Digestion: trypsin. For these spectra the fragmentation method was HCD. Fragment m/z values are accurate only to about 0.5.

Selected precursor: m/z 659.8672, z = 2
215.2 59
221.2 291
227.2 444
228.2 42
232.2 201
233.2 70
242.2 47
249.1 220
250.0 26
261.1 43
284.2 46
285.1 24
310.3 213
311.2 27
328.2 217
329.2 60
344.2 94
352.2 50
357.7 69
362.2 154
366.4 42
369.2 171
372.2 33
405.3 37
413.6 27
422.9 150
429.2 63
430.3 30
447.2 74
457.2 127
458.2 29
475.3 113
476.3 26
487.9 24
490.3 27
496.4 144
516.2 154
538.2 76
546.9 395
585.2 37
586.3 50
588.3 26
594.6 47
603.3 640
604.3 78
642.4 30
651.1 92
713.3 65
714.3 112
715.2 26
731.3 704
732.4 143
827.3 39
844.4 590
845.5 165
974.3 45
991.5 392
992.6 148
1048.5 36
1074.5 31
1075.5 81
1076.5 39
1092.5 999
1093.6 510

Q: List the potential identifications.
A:
* IITFLQSFHGR - secure

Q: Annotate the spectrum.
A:
ion	m/z
y2	232.2
y3	369.2
y4	516.2
y5	603.3
y6	731.3
y6++	366.4
y7	844.4
y7++	422.9
y8	991.5
y8++	496.4
y9	1092.5
y9++	546.9
b2	227.2
b3	328.2
b4	475.3
b5	588.3
y3-NH3	352.2
y5-H2O	585.2
y5-NH3	586.3
y6-H2O	713.3
y6-NH3	714.3
y7-NH3	827.3
y9-H2O	1074.5
y9-NH3	1075.5
b3-H2O	310.3
b4-H2O	457.2
precursor-H2O++	651.1
b4-H2O 13C	458.2
b4 13C	476.3
y5 13C	604.3
y6-NH3 13C	715.2
y6 13C	732.4
y7 13C	845.5
y8 13C	992.6
y9-NH3 13C	1076.5
y9 13C	1093.6

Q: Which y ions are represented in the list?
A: y2, y3, y4, y5, y6, y7, y8 and y9.